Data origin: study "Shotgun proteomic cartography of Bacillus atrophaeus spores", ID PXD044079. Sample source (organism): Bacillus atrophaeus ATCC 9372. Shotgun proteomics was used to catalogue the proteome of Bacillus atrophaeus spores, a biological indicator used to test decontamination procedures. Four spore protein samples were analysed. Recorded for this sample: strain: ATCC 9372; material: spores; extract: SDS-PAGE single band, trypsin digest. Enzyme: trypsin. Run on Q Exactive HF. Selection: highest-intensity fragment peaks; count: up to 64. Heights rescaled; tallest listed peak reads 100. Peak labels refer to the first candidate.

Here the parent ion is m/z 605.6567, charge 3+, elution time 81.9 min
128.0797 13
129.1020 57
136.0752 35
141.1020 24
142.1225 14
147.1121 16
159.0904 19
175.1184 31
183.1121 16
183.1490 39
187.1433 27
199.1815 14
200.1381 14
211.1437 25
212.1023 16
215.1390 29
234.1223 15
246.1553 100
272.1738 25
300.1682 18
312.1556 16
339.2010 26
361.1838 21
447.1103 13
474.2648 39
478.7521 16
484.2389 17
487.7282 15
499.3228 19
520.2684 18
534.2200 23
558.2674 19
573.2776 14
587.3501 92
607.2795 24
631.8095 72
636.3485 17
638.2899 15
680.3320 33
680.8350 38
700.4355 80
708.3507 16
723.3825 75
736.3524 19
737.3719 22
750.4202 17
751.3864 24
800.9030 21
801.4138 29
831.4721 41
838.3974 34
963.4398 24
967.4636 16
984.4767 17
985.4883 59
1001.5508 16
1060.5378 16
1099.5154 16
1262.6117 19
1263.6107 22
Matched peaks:
175.1184 → y1
246.1553 → y2
361.1838 → y3
474.2648 → y4
587.3501 → y5
700.4355 → y6
831.4721 → y7
708.3507 → y12^2
800.9030 → y14^2
215.1390 → b2
723.3825 → b7
984.4767 → b9
558.2674 → b10^2
967.4636 → b9-NH3
484.2389 → b9-NH3^2
187.1433 → a2
Leading candidate: LTGKHGENFMILLDAR
Match confidence: high
Modifications: none
Molecular formula: C80H131N23O23S
Monoisotopic mass: 1813.9509 Da
Precursor error: -1.4 ppm
Explained intensity: 38%
Bond coverage: 10 of 15
Source protein: Small ribosomal subunit protein uS4 (rpsD, A0ABM5LZZ5)
Species: Bacillus atrophaeus